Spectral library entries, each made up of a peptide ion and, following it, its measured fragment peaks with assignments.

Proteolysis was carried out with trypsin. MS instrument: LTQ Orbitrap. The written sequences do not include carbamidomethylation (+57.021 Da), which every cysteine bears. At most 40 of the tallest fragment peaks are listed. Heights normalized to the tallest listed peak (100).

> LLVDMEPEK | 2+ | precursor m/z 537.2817
110.071: 8%
129.102: 15% <y1-H2O>
136.076: 24%
147.113: 13% <y1>
155.081: 8%
167.056: 30%
175.119: 16%
199.181: 76% <a2>
216.098: 11%
227.104: 13%
227.176: 34% <b2>
239.097: 11%
240.095: 9%
277.155: 8%
294.185: 11%
299.061: 91%
300.062: 100%
301.059: 24%
345.981: 10%
359.029: 9%
360.029: 18%
373.209: 82% <y3>
388.723: 11%
415.036: 13%
416.040: 42%
437.247: 25%
484.241: 8% <y4-H2O>
504.116: 9%
519.287: 11%
522.287: 11%
633.297: 24% <y5>
637.325: 15%
690.368: 13%
748.324: 34% <y6>
776.413: 19%
777.453: 18%
846.461: 17%
847.393: 77% <y7>
873.485: 22%
960.485: 16% <y8>
Posterior probability: 0.99